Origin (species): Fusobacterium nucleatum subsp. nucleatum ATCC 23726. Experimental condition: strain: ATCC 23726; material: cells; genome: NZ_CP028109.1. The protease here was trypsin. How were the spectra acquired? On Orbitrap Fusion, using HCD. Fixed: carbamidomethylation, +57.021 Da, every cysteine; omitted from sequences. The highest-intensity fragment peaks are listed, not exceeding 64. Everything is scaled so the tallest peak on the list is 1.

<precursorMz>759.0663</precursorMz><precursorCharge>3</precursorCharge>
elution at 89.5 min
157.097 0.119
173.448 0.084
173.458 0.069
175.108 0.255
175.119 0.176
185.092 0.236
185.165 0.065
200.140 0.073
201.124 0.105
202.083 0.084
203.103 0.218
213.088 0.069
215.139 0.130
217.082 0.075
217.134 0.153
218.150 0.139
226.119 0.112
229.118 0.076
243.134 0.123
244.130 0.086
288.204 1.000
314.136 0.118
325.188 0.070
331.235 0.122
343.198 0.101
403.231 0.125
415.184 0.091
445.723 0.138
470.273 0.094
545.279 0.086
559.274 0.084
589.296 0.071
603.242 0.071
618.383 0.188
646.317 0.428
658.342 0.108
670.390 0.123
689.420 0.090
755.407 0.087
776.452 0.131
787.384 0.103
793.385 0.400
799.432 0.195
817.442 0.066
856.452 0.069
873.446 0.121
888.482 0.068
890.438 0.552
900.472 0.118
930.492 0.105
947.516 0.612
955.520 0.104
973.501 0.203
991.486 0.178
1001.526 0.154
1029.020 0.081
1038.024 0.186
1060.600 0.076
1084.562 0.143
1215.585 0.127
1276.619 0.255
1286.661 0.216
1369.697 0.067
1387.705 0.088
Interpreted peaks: 218.15 y(2) +AK; 331.24 y(3) +L; 618.38 y(6) +SSL; 689.42 y(7) +A; 776.45 y(8) +S; 947.52 y(10) +GN; 1060.60 y(11) +I; 244.13 b(2) +DK; 343.20 b(3) +V; 559.27 b(5) +SE; 658.34 b(6) +V; 787.38 b(7) +E; 900.47 b(8) +L; 1215.59 b(11) +SNN; 200.14 y(2)-H2O; 201.12 y(2)-NH3; 930.49 y(10)-NH3; 226.12 b(2)-H2O; 325.19 b(3)-H2O
Possible peptides:
#1 DKVSEVELSNNIGNSASSLLAK 99%
Modified residues: none | Chemical formula: C95H163N27O37 | Error: +3.0 ppm | Matched intensity: 25% | Bond coverage: 13 of 21 | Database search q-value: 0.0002 | Taxon: Fusobacterium nucleatum | Precursor neutral mass: 2274.177 Da | Order not shown by the fragments: D1-K2, S4-E5, S9-N11, G13-N14, S17-L19, A21-K22